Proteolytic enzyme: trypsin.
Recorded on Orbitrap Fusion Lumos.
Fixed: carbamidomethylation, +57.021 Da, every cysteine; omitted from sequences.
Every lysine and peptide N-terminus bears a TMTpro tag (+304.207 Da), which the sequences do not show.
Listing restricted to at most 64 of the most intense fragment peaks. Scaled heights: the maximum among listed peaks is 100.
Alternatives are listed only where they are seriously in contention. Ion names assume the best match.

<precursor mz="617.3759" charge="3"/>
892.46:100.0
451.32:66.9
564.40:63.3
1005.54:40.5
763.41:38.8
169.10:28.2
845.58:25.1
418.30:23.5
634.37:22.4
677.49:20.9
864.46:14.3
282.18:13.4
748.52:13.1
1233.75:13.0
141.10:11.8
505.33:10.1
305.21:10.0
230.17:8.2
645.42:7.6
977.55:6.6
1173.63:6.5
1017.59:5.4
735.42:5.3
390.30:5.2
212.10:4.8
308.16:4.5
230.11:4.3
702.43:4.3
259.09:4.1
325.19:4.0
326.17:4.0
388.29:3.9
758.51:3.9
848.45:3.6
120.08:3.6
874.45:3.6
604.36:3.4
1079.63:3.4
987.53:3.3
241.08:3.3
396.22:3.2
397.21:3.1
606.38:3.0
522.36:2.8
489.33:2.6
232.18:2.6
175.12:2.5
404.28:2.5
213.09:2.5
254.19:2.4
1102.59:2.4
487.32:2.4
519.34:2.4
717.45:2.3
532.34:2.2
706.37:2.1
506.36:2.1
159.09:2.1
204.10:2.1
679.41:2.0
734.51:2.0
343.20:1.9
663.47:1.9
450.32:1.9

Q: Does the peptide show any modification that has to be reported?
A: Modifications to report: none.

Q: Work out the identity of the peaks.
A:
* 892.46 = b5
* 451.32 = y1
* 564.40 = y2
* 1005.54 = b6
* 763.41 = b4
* 169.10 = internal PA
* 845.58 = y5
* 418.30 = b1
* 634.37 = b3
* 677.49 = y3
* 864.46 = a5
* 282.18 = internal LPA
* 748.52 = y4
* 141.10 = internal PA-CO
* 505.33 = b2
* 305.21 = tag ion
* 977.55 = a6
* 1173.63 = b8
* 735.42 = a4
* 390.30 = a1
* 259.09 = internal EE
* 874.45 = b5-H2O
* 987.53 = b6-H2O
* 241.08 = internal EE-H2O
* 606.38 = a3
* 1102.59 = b7
* 487.32 = b2-H2O

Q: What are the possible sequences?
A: LSEEELPAILK
Confidence: near certain

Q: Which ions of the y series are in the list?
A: y1, y2, y3, y4 and y5.

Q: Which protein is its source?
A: SH3 domain-binding protein 1 (Sh3bp1, P55194), residues 130 to 140 (shared; other genes: 1).

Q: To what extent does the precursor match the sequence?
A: +0.1 ppm, based on a calculated m/z of 617.3759.